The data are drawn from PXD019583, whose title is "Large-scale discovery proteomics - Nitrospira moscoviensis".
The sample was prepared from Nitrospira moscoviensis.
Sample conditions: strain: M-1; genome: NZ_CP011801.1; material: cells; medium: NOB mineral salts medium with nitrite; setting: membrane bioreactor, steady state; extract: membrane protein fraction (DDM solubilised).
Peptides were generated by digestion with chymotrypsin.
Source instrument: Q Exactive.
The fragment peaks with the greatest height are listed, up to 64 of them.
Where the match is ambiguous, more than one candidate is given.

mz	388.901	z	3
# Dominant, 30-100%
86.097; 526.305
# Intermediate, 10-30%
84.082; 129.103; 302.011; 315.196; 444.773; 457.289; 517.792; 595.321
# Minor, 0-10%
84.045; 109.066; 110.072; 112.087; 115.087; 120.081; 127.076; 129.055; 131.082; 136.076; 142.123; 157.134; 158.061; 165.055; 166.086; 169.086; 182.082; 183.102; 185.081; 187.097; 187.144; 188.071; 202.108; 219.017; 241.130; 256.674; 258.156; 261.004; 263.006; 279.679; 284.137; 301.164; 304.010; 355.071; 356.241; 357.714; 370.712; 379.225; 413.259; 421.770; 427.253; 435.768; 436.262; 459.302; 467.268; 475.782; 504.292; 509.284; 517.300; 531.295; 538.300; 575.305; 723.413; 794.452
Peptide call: ITRAKGSRLY
Estimated confidence: 0.99
Modifications: none | Chemical formula: C51H89N17O14 | Backbone bonds with an ion: 9 of 9 | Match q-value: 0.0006 | Protein's organism: Nitrospira moscoviensis | Precursor neutral mass: 1163.681 Da
Annotated peaks:
imm. L/I 86.097
y9++ 526.305
y5+ 595.321
y9-NH3++ 517.792
internal TRAK 457.289
imm. K-NH3 84.082
imm. Y 136.076
y8++ 475.782
y7+ 794.452
internal TR 258.156
y1+ 182.082
imm. R-NH3 112.087
b8++ 435.768
b8-NH3++ 427.253
y6+ 723.413
y4+ 538.300
y8-NH3++ 467.268
a2+ 187.144
b7++ 357.714
y9-H2O++ 517.300
internal GSR 301.164
internal RAK 356.241